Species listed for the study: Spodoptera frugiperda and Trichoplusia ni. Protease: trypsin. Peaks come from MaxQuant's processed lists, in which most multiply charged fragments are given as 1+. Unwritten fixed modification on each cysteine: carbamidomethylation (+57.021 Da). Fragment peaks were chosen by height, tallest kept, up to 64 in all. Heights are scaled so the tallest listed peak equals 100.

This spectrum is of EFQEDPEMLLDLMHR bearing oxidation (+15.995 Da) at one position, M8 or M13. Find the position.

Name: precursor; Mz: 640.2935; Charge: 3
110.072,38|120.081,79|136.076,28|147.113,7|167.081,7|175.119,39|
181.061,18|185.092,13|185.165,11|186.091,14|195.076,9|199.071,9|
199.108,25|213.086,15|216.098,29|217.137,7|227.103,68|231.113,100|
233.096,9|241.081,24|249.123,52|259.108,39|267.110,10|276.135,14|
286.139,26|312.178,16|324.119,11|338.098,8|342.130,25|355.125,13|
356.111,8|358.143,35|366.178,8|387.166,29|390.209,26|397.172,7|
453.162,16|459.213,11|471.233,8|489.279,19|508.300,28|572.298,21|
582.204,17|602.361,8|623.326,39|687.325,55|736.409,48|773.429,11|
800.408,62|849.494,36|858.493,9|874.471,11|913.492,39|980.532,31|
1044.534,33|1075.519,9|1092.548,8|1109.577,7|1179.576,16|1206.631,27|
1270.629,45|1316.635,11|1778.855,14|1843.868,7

The position is M13, as in EFQEDPEMLLDLM[+15.9949]HR. The signal assigned to y5 at 687.325, y6 at 800.408 and y7 at 913.492 is compatible with M13 and not with M8.

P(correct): 99%
Peaks accounted for:
110.07,immonium H
120.08,immonium F
175.12,y1
249.12,a2
259.11,b2-18
312.18,y2
324.12,int. EDP-18
342.13,int. EDP
358.14,int. PEM
387.17,b3-18
459.21,y3
508.30,y4-64
572.30,y4
623.33,y5-64
687.33,y5
736.41,y6-64
800.41,y6
849.49,y7-64
913.49,y7
980.53,y8-64
1044.53,y8
1109.58,y9-64
1206.63,y10-64
1270.63,y10